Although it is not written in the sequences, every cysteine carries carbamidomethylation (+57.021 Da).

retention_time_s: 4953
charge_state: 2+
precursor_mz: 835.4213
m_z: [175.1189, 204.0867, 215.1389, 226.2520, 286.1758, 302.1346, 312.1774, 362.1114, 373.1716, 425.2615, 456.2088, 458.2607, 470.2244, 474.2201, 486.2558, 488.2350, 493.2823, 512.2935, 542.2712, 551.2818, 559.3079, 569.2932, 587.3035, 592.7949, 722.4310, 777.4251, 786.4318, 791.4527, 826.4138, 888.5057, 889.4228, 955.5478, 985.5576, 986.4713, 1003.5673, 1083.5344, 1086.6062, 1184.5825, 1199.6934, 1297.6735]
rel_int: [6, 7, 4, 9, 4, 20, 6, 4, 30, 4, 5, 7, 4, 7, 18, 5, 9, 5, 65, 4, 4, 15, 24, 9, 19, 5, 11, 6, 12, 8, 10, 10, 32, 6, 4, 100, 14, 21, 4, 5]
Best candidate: SDVALTPPS[Phospho]PLSIHR
Reliability: 0.99
Modified residues: phosphorylation on S9; Explained intensity: 88%; Stretches of unproven order: S1-V3, P10-L11
Peak assignments:
175.1189,y1
215.1389,internal LT
286.1758,internal ALT
302.1346,b3
312.1774,y2
362.1114,internal PPS[Phospho]
373.1716,b4
425.2615,y3
458.2607,a5
486.2558,b5
493.2823,y9-H3PO4 2+
512.2935,y4
542.2712,y9 2+
559.3079,a6
569.2932,b6-H2O
587.3035,b6
592.7949,y10 2+
722.4310,y6
786.4318,precursor-H3PO4 2+
791.4527,y7-H3PO4
826.4138,precursor-H2O 2+
888.5057,y8-H3PO4
889.4228,y7
985.5576,y9-H3PO4
1083.5344,y9
1086.6062,y10-H3PO4
1184.5825,y10
1199.6934,y11-H3PO4
1297.6735,y11

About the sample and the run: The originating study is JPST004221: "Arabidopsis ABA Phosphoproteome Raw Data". The material is from Arabidopsis thaliana. Conditions of this sample: strain: Col-0; genotype: wild type; material: root; treatment: abscisic acid (ABA); dose: 50 µM; time: 0 min; extract: phosphopeptide enrichment (HAMMOC). Peptides were produced with trypsin as the protease. Mass spectrometer: Q Exactive. Fragmentation method: HCD.